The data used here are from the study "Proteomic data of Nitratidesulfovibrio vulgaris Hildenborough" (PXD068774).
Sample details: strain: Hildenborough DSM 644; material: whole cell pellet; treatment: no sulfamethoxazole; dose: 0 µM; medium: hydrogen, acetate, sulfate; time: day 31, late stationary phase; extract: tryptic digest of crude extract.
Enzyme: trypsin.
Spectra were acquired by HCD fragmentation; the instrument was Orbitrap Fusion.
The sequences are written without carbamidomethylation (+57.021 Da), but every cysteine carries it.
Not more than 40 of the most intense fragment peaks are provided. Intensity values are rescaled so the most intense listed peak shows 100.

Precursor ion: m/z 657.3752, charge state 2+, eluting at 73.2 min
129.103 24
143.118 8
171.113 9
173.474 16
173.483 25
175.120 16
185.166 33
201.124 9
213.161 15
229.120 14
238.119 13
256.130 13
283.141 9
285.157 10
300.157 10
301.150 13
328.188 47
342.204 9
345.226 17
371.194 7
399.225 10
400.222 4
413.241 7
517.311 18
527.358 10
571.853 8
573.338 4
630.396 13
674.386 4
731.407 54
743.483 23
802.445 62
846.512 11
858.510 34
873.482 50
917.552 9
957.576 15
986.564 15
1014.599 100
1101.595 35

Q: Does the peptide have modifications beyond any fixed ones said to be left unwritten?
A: No reportable modification.

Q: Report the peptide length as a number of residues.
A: 13 amino acid residues.

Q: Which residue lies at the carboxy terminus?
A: Arginine (R).

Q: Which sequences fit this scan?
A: VLDLAAGTLDVAR
Match probability: 99%
Competing matches: nothing close

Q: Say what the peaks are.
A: 143.12 internal-VA-CO | 171.11 internal-VA | 175.12 y1 | 185.17 a2 | 201.12 internal-LD-CO | 213.16 b2 | 229.12 internal-LD | 300.16 internal-DLA | 301.15 internal-AAGT | 328.19 b3 | 342.20 internal-LDL | 345.23 y3 | 371.19 internal-DLAA | 399.23 internal-LDVA | 413.24 internal-LDLA | 573.34 y5 | 674.39 y6 | 731.41 y7 | 802.45 y8 | 873.48 y9 | 986.56 y10 | 1101.60 y11

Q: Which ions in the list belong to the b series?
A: b2 and b3.

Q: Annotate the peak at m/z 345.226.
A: At m/z 345.226 the ion is y3, which denotes the last 3 residues (VAR), charge 1+.

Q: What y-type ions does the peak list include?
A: y1, y3, y5, y6, y7, y8, y9, y10 and y11.

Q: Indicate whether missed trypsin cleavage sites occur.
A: No missed sites.